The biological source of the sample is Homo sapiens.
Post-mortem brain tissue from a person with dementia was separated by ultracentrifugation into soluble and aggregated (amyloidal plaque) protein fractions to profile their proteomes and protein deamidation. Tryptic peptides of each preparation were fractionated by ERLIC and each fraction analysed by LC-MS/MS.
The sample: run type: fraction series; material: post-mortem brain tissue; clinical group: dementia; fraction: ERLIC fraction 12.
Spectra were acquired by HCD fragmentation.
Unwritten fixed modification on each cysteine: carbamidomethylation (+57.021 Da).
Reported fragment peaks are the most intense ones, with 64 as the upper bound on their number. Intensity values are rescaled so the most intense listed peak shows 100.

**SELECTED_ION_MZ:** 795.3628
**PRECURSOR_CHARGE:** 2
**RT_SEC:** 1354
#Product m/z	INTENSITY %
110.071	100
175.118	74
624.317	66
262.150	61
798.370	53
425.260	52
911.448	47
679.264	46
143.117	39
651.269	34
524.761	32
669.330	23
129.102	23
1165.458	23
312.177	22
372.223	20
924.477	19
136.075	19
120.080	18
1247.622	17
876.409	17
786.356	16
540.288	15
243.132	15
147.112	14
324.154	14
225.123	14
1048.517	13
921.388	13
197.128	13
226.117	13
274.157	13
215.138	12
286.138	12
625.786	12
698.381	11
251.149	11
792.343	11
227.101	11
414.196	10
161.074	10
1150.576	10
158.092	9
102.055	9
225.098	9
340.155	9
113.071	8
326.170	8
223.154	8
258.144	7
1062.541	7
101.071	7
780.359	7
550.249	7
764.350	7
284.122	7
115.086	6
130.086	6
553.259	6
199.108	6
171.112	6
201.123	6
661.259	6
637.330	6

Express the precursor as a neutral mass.
(m/z − 1.00728) × 2 = 1588.711 Da.

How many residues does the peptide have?
13 residues long.

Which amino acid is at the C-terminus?
R = arginine.

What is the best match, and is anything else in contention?
(pyro)-QLDSDHLEEDIHR - near certain, 99%

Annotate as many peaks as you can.
* 101.071 = Imm-Q
* 102.055 = Imm-E
* 110.071 = Imm-H
* 158.092 = y1-NH3
* 175.118 = y1
* 197.128 = a2
* 215.138 = internal LE-CO
* 223.154 = internal HL-CO
* 225.123 = b2
* 243.132 = internal LE
* 251.149 = internal HL
* 312.177 = y2
* 340.155 = b3
* 425.260 = y3
* 524.761 = y8²⁺
* 540.288 = y4
* 625.786 = y10²⁺
* 651.269 = a6
* 661.259 = b6-H2O
* 669.330 = y5
* 679.264 = b6
* 764.350 = a7
* 780.359 = y6-H2O
* 786.356 = precursor-H2O²⁺
* 792.343 = b7
* 798.370 = y6
* 911.448 = y7
* 921.388 = b8
* 1048.517 = y8
* 1165.458 = b10

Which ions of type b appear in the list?
b2, b3, b6, b7, b8 and b10.